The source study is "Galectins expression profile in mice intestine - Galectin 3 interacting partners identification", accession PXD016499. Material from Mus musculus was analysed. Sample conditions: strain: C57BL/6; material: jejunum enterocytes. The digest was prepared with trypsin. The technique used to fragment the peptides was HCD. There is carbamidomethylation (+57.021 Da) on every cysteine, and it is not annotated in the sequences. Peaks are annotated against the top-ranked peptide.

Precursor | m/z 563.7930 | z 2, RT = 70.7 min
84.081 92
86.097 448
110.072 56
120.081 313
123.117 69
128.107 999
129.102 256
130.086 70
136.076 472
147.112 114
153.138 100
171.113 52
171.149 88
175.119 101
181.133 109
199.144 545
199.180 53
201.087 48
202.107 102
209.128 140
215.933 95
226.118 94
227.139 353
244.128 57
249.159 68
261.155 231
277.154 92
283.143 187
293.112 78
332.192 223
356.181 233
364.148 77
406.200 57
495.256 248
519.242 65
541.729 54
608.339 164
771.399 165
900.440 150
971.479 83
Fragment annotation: 147.112 -> y1 +K, 261.155 -> y2 +N, 332.192 -> y3 +A, 495.256 -> y4 +Y, 608.339 -> y5 +L, 771.399 -> y6 +Y, 900.440 -> y7 +E, 971.479 -> y8 +A, 227.139 -> b2 +[Acetyl]-LA, 356.181 -> b3 +E, 519.242 -> b4 +Y, 129.102 -> y1-H2O, 130.086 -> y1-NH3, 244.128 -> y2-NH3, 209.128 -> b2-H2O, 128.107 -> a1, 199.144 -> a2, 201.087 -> AE internal, 249.159 -> YL-CO internal, 277.154 -> YL internal, 293.112 -> EY internal, 364.148 -> AEY internal, 84.081 -> immonium K-NH3, 86.097 -> immonium L/I, 136.076 -> immonium Y
Plausible peptides: {"[Acetyl]-LAEYLYANK": 0.85}
Modifications: acetylation on the N-terminus; Chemical formula: C53H79N11O16; Mass error: +0.7 ppm; Explained intensity: 78%; Cleavages seen: 8 of 8; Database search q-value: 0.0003; Source protein: NAD-dependent malic enzyme, mitochondrial (Me2, Q99KE1); Protein positions: 530-538; Observed mass: 1125.571 Da; Residues the ladder does not order: none